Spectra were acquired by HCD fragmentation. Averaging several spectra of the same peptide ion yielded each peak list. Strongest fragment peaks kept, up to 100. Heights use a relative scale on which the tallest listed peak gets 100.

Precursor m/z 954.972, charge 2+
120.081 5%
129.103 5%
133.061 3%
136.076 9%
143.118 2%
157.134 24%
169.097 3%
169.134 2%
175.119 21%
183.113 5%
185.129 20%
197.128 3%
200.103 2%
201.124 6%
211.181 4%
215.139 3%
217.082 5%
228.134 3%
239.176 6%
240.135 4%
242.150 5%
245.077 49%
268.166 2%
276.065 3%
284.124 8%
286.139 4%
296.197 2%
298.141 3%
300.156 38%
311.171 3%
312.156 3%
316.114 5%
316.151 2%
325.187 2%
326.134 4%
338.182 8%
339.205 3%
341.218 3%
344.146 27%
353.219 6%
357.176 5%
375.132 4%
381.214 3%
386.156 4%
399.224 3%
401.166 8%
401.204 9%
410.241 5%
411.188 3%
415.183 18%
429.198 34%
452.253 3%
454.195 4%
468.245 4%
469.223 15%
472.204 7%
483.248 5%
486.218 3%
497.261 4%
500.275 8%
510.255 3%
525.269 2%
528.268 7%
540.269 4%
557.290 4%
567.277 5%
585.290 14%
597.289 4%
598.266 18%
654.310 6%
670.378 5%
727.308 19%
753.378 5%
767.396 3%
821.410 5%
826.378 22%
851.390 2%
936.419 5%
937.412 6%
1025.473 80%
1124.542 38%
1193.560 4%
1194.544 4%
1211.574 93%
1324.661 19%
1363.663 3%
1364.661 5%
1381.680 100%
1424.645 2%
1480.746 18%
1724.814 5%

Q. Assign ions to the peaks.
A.
* 175.12 = y1 +R
* 338.18 = y2 +Y
* 469.22 = y3 +M
* 598.27 = y4 +E
* 727.31 = y5 +E
* 826.38 = y6 +V
* 1025.47 = y8 +AQ
* 1124.54 = y9 +V
* 1211.57 = y10 +S
* 1324.66 = y11 +L
* 1381.68 = y12 +G
* 1480.75 = y13 +V
* 1724.81 = y15 +DE
* 185.13 = b2 +AI
* 300.16 = b3 +D
* 429.20 = b4 +E
* 528.27 = b5 +V
* 585.29 = b6 +G
* 936.42 = y7-H2O
* 937.41 = y7-NH3
* 1193.56 = y10-H2O
* 1194.54 = y10-NH3
* 597.29 = y10-H2O^2+
* 1363.66 = y12-H2O
* 1364.66 = y12-NH3
* 411.19 = b4-H2O
* 510.26 = b5-H2O
* 567.28 = b6-H2O
* 767.40 = b8-H2O
* 157.13 = a2
* 401.20 = a4
* 500.28 = a5
* 557.29 = a6
* 183.11 = LS-H2O internal
* 200.10 = AQ internal
* 201.12 = LS internal
* 217.08 = DE-CO internal
* 228.13 = QV internal
* 245.08 = DE internal
* 286.14 = EVG internal
* 326.13 = DEV-H2O internal
* 344.15 = DEV internal
* 357.18 = QVE internal
* 399.22 = EVGL internal
* 401.17 = DEVG internal
* 486.22 = QVEE internal
* 136.08 = Imm-Y

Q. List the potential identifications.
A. AIDEVGLSVAQVEEMYR 0.99

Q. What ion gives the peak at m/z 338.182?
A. m/z 338.182, ion y2, the last 2 residues (YR), charge 1+.